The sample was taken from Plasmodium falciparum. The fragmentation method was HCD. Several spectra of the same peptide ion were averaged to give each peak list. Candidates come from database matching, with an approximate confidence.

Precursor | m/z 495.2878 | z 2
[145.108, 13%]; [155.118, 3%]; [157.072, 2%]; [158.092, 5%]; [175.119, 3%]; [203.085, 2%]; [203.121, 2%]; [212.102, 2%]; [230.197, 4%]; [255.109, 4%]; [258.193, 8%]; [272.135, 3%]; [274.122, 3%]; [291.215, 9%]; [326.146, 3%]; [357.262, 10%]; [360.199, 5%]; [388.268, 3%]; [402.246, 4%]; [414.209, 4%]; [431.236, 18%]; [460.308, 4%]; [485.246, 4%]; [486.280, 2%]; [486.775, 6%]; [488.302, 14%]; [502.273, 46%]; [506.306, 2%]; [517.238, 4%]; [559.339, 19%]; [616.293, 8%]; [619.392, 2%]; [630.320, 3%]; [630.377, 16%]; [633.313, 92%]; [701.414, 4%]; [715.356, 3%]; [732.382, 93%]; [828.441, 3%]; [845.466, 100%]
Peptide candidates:
- (+144.10)-LVMAAANR (0.99)
Formula: C39[13C]3H76N13[15N]O11S
Calculated mass: 988.5610 Da
Share of listed intensity explained: 73%
Cleavages seen: 7 of 7
Identified fragments:
145.108	intact tag
158.092	y1-NH3
175.119	y1
203.085	MA internal
230.197	a1
258.193	b1
272.135	y2-NH3
274.122	MAA internal
357.262	b2
360.199	y3
414.209	y4-NH3
431.236	y4
460.308	a3
485.246	y5-NH3
486.280	prec-H2O^2+
486.775	prec-NH3^2+
488.302	b3
502.273	y5
559.339	b4
616.293	y6-NH3
630.377	b5
633.313	y6
701.414	b6
715.356	y7-NH3
732.382	y7